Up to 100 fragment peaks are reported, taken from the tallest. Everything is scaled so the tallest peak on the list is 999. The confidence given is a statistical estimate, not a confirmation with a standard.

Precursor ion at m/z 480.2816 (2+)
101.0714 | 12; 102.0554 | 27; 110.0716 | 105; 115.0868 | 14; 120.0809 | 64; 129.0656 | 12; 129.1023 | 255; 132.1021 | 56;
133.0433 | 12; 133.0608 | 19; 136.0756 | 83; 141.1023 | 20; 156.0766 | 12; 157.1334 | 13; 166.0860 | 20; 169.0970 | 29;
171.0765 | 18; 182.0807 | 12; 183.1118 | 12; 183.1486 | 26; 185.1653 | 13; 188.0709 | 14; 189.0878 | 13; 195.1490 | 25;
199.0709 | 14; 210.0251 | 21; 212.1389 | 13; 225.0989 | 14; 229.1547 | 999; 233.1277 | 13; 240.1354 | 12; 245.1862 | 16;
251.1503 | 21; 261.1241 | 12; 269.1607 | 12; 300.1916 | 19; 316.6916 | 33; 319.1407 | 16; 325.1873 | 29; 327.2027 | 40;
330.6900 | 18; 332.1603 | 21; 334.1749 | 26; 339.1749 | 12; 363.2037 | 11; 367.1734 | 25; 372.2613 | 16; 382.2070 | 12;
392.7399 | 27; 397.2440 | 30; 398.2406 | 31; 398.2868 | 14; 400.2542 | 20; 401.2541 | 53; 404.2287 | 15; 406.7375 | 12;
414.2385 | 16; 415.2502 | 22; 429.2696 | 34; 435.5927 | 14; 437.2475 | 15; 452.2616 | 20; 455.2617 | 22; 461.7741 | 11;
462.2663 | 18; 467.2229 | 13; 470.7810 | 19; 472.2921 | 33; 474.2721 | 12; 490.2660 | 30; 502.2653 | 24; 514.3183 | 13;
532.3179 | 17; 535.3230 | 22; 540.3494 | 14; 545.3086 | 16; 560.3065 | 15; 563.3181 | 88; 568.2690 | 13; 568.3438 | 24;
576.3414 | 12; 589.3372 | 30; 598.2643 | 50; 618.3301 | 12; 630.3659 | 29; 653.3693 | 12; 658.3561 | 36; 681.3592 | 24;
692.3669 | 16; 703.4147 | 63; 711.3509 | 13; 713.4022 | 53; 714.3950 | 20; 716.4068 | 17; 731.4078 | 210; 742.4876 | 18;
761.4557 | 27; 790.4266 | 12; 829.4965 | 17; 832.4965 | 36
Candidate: TKGLYPAPL - fairly high, 90%
Formula: C46H74N10O12 | Theoretical neutral mass: 958.5488 Da | Matched intensity: 49% | Backbone bonds with an ion: 5 of 8
Peaks accounted for: 229.1547 y2, 731.4078 b7, 563.3181 b5, 136.0756 imm. Y, 703.4147 a7, 132.1021 y1, 713.4022 b7-H2O, 397.2440 y4, 169.0970 internal PA, 334.1749 internal GLY, 535.3230 a5, 332.1603 internal YPA, 400.2542 b4, 141.1023 internal PA-CO, 300.1916 y3, 330.6900 b6++, 545.3086 b5-H2O, 372.2613 a4, 560.3065 y5, 212.1389 b2-H2O, 233.1277 internal YP-CO, 269.1607 b3-H2O, 261.1241 internal YP

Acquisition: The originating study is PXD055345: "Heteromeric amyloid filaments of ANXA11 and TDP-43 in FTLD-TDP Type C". Sampled organism(s): Homo sapiens. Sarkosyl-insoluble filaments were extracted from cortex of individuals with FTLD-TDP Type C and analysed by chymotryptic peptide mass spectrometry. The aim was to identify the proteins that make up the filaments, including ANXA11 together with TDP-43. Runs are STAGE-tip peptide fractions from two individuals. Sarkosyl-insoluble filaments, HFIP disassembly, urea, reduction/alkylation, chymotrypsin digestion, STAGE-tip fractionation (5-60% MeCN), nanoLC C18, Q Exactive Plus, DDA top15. Sample details: material: prefrontal cortex, sarkosyl-insoluble filament extract; clinical group: FTLD-TDP type C; extract: sarkosyl-insoluble, chymotrypsin digest; fraction: 3. Protein cleavage by chymotrypsin. How were the spectra acquired? On Q Exactive Plus, using HCD.